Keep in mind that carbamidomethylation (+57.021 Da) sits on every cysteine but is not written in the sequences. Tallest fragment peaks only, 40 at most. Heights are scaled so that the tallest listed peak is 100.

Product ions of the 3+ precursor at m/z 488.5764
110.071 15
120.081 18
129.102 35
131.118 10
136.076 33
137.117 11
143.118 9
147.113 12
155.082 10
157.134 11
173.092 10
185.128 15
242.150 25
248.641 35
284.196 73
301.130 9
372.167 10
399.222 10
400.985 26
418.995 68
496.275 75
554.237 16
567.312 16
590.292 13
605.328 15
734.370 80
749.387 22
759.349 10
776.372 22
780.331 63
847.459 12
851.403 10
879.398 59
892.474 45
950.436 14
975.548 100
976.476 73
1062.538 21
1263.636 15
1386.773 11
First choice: EAAYHPEVAPDVR[Label:13C(6)15N(4)], probability 99%
Modified residues: a heavy SILAC label on R13
Chemical formula: C58[13C]6H96N14[15N]4O21
Backbone bonds with an ion: 7 of 12
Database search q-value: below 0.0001
Protein match: Talin-1 (TLN1, Q9Y490)
Residues: 2221-2233
Species: Homo sapiens
Precursor neutral mass: 1462.707 Da
Matched peaks:
110.071 15 immonium H
120.081 18 ?
129.102 35 ?
131.118 10 ?
136.076 33 immonium Y
137.117 11 ?
143.118 9 ?
147.113 12 ?
155.082 10 ?
157.134 11 ?
173.092 10 a2
185.128 15 y1
242.150 25 ?
248.641 35 y4^2+
284.196 73 y2
301.130 9 int YH
372.167 10 int AYH
399.222 10 y3
400.985 26 ?
418.995 68 ?
496.275 75 y4
554.237 16 b5-H2O
567.312 16 y5
590.292 13 ?
605.328 15 ?
734.370 80 ?
749.387 22 ?
759.349 10 ?
776.372 22 ?
780.331 63 b7-H2O
847.459 12 ?
851.403 10 ?
879.398 59 b8-H2O
892.474 45 y8
950.436 14 b9-H2O
975.548 100 ?
976.476 73 ?
1062.538 21 ?
1263.636 15 y11
1386.773 11 ?

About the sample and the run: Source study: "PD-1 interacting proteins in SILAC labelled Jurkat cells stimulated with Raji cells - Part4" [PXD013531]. Sample from Homo sapiens. The sample: strain: Jurkat T cells with heavy-labelled Raji B cells; material: PD-1-OST affinity-purified complexes from cell lysate; extract: Strep-Tactin affinity purification. Protease for the digest: trypsin. The instrument was Orbitrap Fusion Lumos. Fragments with a clear isotope pattern were recalculated as singly charged ions.